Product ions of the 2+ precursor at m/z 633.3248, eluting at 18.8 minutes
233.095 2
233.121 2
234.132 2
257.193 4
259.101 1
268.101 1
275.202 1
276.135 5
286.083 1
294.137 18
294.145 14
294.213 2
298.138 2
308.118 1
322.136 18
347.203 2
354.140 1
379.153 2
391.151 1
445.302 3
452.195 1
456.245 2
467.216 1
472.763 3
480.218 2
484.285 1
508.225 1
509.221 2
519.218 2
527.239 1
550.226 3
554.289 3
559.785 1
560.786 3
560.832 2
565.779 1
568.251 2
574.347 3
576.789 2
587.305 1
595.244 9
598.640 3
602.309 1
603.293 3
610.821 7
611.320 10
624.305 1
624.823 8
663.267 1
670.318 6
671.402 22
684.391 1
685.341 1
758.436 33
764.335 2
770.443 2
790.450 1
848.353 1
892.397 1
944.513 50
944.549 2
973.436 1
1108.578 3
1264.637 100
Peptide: (cam)-TYWSPEAVKK
How sure: moderate
Assigned peaks: 257.19 y2-H2O | 275.20 y2 | 294.15 a2 | 298.14 int. PEA | 322.14 b2 | 445.30 y4 | 472.76 y8++ | 480.22 a3 | 508.23 b3 | 554.29 y9++ | 574.35 y5 | 595.24 b4 | 624.82 prec-NH3++ | 671.40 y6 | 758.44 y7 | 944.51 y8 | 973.44 b8-H2O

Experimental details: Cleaved with trypsin.